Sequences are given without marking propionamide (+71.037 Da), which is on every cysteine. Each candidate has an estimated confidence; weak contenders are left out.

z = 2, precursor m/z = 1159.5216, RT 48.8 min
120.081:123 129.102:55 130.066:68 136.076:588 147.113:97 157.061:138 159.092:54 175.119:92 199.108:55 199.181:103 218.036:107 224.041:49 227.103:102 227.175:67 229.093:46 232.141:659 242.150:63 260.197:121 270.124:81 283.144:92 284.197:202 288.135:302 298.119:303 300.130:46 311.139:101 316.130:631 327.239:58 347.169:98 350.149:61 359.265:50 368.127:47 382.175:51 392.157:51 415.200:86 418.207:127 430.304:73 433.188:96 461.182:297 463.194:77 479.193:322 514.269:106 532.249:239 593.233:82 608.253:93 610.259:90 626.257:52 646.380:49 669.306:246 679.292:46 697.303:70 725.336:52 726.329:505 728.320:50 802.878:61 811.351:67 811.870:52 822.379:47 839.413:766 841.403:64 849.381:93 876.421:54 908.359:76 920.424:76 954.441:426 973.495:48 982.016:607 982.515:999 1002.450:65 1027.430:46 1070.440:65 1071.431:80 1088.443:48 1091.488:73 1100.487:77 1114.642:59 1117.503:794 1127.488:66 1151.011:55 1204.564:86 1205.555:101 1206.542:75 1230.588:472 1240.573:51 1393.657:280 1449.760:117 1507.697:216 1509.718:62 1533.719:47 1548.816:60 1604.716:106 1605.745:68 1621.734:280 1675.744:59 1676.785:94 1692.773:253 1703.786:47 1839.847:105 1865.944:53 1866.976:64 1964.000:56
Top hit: EWYFANNYIYDLGHNADGR
Est. probability: 0.99
PTMs: none | Calculated monoisotopic mass: 2317.0188 Da | Mass error: +4.2 ppm | Intensity explained: 64% | Stretches of unproven order: E1-W2
Marked peaks: 1117.503 y10, 839.413 y8, 232.141 y2, 316.130 b2, 136.076 imm(Y), 726.329 y7, 1230.588 y11, 954.441 y9, 479.193 b3, 298.119 b2-H2O, 288.135 a2, 461.182 b3-H2O, 1621.734 y14, 1393.657 y12, 1692.773 y15, 669.306 y6, 532.249 y5, 1507.697 y13, 418.207 y4, 120.081 imm(F), 1604.716 y14-NH3, 1839.847 y16, 311.139 internal YF, 347.169 y3, 608.253 b4-H2O, 175.119 y1, 283.144 internal YF-CO, 1071.431 b8-NH3, 463.194 internal ANNY, 1100.487 y10-NH3, 908.359 b7-NH3, 920.424 y16(2+), 697.303 b5, 811.351 b6, 1070.440 b8-H2O, 350.149 internal WY, 1675.744 y15-NH3, 1151.011 p-NH3(2+), 159.092 imm(W), 626.257 b4, 382.175 internal YFA, 392.157 internal NNY, 1088.443 b8, 822.379 y8-NH3, 229.093 internal NN, 679.292 b5-H2O, 300.130 internal ANN
Likely co-fragmented peptide: LIGAPPGYVGYDQGGLLTDAVLK/2 at m/z 1159.14, with 147.113 y1, 227.175 b2, 260.197 y2, 284.197 b3, 359.265 y3, 430.304 y4, 646.380 y6, 1114.642 y11, 1449.760 y14

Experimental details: The sample was digested using trypsin. Instrument = Q Exactive.